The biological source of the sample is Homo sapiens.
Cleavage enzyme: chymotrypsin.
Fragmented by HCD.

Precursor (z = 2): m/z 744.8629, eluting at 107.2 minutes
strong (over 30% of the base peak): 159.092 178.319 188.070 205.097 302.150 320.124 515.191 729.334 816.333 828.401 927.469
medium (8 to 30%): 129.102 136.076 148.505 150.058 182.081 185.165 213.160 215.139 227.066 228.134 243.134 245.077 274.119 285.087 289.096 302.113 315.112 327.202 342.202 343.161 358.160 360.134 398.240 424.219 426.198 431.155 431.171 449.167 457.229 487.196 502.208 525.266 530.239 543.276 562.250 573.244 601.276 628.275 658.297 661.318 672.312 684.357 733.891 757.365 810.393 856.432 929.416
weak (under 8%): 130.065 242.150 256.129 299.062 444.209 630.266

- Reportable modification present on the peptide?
  Yes, report carbamidomethylation on C4.

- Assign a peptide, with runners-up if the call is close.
  VAAC(+57.02)QAAGVVIEDW
ID confidence: confident

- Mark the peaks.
    159.092 W immonium
  205.097 y1
  228.134 internal-AGV
  242.150 b3
  302.113 y2-H2O
  320.124 y2
  327.202 internal-AGVV
  342.202 internal-VIE
  358.160 internal-IED
  360.134 internal-AC(+57.02)Q
  431.155 y3-H2O
  431.171 internal-AAC(+57.02)Q
  449.167 y3
  457.229 internal-VIED
  530.239 b5
  562.250 y4
  601.276 b6
  661.318 y5
  672.312 b7
  729.334 b8
  810.393 b9-H2O
  828.401 b9
  927.469 b10

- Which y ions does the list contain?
  y1, y2, y3, y4 and y5.